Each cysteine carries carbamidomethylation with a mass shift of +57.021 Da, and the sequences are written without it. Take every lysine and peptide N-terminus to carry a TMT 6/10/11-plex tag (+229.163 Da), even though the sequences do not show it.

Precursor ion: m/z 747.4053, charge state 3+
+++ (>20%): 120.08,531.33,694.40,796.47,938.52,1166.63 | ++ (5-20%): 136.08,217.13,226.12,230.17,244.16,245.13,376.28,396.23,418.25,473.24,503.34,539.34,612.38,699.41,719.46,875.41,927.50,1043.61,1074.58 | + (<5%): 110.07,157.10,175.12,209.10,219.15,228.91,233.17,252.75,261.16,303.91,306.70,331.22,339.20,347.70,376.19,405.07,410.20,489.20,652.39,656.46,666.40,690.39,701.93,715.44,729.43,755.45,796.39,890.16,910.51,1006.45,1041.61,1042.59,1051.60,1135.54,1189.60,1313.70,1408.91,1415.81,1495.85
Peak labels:
175.12,y1 +R
612.38,y5
306.70,y5^2+
699.41,y6 +S
796.47,y7 +P
927.50,y8 +M
1074.58,y9 +F
1189.60,y10 +D
331.22,b1 +T
418.25,b2 +S
531.33,b3 +I
694.40,b4 +Y
938.52,b6 +PF
1051.60,b7 +L
1166.63,b8 +D
1313.70,b9 +F
503.34,a3
666.40,a4
217.13,internal PF-CO
226.12,internal PQ
233.17,internal FL-CO
245.13,internal PF
261.16,internal FL
339.20,internal PQL
376.19,internal FLD
410.20,internal PSPQ
473.24,internal PFLD
120.08,F immonium
136.08,Y immonium
230.17,cleaved tag
Shortlist:
  TSIYPFLDFMPSPQLVR - 99%
Share of listed intensity explained: 74% | Backbone bonds with an ion: 12 of 16 | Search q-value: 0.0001 | Protein: Biotinidase (BTD, A0ABI7ZYL9) | Organism: Felis catus | Neutral mass: 2239.194 Da

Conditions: The sample was obtained from Felis catus. Conditions of this sample: material: kidney medulla. Digestion of the proteins employed trypsin. Instrument of acquisition: Orbitrap Fusion Lumos.